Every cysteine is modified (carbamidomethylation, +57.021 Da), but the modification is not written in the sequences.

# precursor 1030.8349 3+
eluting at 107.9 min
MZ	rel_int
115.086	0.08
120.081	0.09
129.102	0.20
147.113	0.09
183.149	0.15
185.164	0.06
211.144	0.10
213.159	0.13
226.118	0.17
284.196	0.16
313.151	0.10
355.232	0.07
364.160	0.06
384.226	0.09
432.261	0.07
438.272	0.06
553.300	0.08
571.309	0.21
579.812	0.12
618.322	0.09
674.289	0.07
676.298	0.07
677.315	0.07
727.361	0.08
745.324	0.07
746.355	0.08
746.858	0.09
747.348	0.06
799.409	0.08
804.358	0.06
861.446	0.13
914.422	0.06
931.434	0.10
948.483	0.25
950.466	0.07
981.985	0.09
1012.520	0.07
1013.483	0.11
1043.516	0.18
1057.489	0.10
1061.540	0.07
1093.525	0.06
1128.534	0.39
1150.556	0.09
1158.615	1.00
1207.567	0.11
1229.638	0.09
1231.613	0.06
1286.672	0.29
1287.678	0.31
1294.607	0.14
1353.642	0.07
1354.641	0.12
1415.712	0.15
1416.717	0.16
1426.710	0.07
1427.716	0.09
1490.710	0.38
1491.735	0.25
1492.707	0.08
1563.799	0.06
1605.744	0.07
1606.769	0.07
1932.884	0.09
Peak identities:
120.081,imm(F)
129.102,y1-H2O
147.113,y1
183.149,internal PL-CO
211.144,internal PL
226.118,internal PQ
313.151,internal PQS
384.226,b4
432.261,y3
579.812,y11^2+
618.322,y5
676.298,internal PQSSFE
677.315,b13^2+
799.409,b8
861.446,y8
948.483,y9
1057.489,b10
1128.534,b11
1158.615,y11
1207.567,b12-H2O
1229.638,y12
1286.672,y13
1287.678,y13 13C
1353.642,b13
1354.641,b13 13C
1415.712,y14
1416.717,y14 13C
Candidate: KSPAPNGFEEAPQSSFEGAPLSGSVADWVK as its M+1 isotope [0.90]
Mods: none
Formula: C138H205N35O46
Monoisotopic mass: 3088.4778 Da
Explained intensity: 56%
Observed mass: 3089.483 Da (M+1 peak)
Order not fixed by the main ion series: K1-A4, P5-F8, P12-Q13, S14-F16, P20-L21, G23-V25, A26-D27, W28-V29

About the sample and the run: Protein digestion was performed with trypsin. Note that the data were acquired on Orbitrap Exploris 480 with HCD fragmentation.